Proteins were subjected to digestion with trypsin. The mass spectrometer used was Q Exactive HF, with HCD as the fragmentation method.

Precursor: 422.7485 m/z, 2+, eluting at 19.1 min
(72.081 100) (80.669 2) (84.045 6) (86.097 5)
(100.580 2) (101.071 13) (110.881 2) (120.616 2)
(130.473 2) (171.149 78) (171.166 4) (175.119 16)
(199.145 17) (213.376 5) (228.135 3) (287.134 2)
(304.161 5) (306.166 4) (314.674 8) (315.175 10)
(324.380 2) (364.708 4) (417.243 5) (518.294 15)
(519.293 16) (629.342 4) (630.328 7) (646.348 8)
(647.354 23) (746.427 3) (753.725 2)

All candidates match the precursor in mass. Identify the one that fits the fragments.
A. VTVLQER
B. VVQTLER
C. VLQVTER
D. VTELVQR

The peptide is VVQTLER (B). Totals of matched b and y ions: 2 for A, 6 for B, 2 for C and 1 for D.

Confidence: very high
Fragment annotation:
mz,ion
175.12,y1
304.16,y2
417.24,y3
518.29,y4
646.35,y5
199.15,b2
287.13,y2-NH3
314.67,y5-H2O(2+)
364.71,y6-NH3(2+)
171.15,a2
228.14,int VQ
72.08,immonium V
84.05,immonium E-H2O
86.10,immonium L/I
101.07,immonium Q